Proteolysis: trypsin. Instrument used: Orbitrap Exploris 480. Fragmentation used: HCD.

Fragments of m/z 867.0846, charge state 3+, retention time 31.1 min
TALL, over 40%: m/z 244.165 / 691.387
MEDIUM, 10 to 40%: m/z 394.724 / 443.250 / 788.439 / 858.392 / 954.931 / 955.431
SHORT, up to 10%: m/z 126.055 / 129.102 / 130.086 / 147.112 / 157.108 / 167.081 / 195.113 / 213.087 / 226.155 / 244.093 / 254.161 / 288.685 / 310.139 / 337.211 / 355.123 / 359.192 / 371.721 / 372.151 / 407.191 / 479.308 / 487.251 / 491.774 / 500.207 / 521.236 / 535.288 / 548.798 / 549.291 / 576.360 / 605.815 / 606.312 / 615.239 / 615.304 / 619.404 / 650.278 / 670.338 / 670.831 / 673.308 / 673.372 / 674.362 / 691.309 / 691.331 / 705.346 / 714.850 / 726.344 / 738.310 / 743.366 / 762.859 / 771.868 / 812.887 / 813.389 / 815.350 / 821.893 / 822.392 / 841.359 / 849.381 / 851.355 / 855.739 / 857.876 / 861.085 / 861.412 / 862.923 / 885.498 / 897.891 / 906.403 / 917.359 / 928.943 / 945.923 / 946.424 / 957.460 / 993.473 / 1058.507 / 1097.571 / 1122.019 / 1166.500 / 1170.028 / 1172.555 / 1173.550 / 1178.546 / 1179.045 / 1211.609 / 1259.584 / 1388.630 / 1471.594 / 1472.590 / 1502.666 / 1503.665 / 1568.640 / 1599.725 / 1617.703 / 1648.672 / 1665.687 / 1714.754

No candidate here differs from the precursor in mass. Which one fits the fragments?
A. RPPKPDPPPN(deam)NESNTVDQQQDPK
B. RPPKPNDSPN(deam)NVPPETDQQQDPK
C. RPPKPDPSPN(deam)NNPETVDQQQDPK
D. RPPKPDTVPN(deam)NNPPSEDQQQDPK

A, namely RPPKPDPPPN(deam)NESNTVDQQQDPK. Matching b and y ions: 37 for A, 16 for B, 22 for C and 16 for D.

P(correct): 0.95
Peak annotations: 147.11 [y1 +K] | 244.17 [y2 +P] | 359.19 [y3 +D] | 487.25 [y4 +Q] | 615.30 [y5 +Q] | 743.37 [y6 +Q] | 858.39 [y7 +D] | 957.46 [y8 +V] | 1058.51 [y9 +T] | 1172.56 [y10 +N] | 1259.58 [y11 +S] | 1388.63 [y12 +E] | 1502.67 [y13 +N] | 1617.70 [y14 +N(deam)] | 1714.75 [y15 +P] | 857.88 [y15++] | 906.40 [y16++ +P] | 954.93 [y17++ +P] | 1173.55 [y21++] | 254.16 [b2 +RP] | 479.31 [b4 +PK] | 576.36 [b5 +P] | 288.69 [b5++] | 691.39 [b6 +D] | 788.44 [b7 +P] | 394.72 [b7++] | 885.50 [b8 +P] | 443.25 [b8++] | 491.77 [b9++ +P] | 1097.57 [b10 +N(deam)] | 549.29 [b10++] | 1211.61 [b11 +N] | 606.31 [b11++] | 670.83 [b12++ +E] | 821.89 [b15++ +SNT] | 928.94 [b17++ +VD] | 1178.55 [b21++] | 129.10 [y1-H2O] | 130.09 [y1-NH3] | 226.16 [y2-H2O] | 726.34 [y6-NH3] | 841.36 [y7-NH3] | 897.89 [y16-NH3++] | 945.92 [y17-H2O++] | 946.42 [y17-NH3++] | 673.37 [b6-H2O] | 674.36 [b6-NH3] | 705.35 [b13-H2O++] | 762.86 [b14-NH3++] | 812.89 [b15-H2O++] | 813.39 [b15-NH3++] | 862.92 [b16-NH3++] | 1170.03 [b21-NH3++] | 861.09 [p-H2O+++] | 861.41 [p-NH3+++] | 195.11 [PP internal] | 213.09 [PD internal] | 244.09 [NE internal] | 310.14 [PDP internal] | 372.15 [DQQ internal] | 407.19 [PDPP internal] | 500.21 [DQQQ internal] | 521.24 [PPPN(deam)N internal] | 535.29 [PPKPD internal] | 650.28 [PPPN(deam)NE internal] | 822.39 [b15++ iso1] | 955.43 [y17++ iso1] | 1179.05 [b21++ iso1] | 1503.67 [y13 iso1]